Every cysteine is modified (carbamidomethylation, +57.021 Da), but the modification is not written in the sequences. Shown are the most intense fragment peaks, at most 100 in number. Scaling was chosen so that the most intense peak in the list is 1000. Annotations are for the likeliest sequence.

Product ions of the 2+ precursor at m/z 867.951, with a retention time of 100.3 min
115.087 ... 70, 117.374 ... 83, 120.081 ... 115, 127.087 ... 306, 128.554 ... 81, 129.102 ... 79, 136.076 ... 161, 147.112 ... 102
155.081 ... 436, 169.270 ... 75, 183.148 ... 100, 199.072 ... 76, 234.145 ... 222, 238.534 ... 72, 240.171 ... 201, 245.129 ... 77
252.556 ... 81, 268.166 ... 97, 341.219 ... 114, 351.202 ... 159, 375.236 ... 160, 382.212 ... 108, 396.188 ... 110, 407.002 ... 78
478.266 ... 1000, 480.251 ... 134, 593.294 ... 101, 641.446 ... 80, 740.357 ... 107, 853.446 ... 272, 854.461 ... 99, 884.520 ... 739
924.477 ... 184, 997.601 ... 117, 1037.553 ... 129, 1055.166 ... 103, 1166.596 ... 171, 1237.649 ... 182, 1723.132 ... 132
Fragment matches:
120.08  imm(F)
127.09  a2
129.10  y1-H2O
147.11  y1
155.08  b2
234.15  y2
240.17  a3
245.13  int. PF
268.17  b3
351.20  b4-H2O
478.27  y4
480.25  b5-H2O
593.29  y5
740.36  y6
853.45  y7
924.48  y8
1037.55  y9
1166.60  y10
1237.65  y11
Top hit: GPLTEAELALFDPFSK (prob. 99%)
Modified residues: none | Elemental formula: C81H123N17O25 | Theoretical neutral mass: 1733.8876 Da | Backbone bonds with an ion: 12 of 15 | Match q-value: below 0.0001 | Source protein: Sorting nexin-15 (SNX15, Q9NRS6) | Order not fixed by the main ion series: G1-P2, T4-E5, P13-F14

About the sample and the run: Species sampled: Homo sapiens. Experimental condition: strain: VCaP; material: prostate cancer cell line. Cleavage enzyme: trypsin. Run on Q Exactive Plus, fragmented with HCD.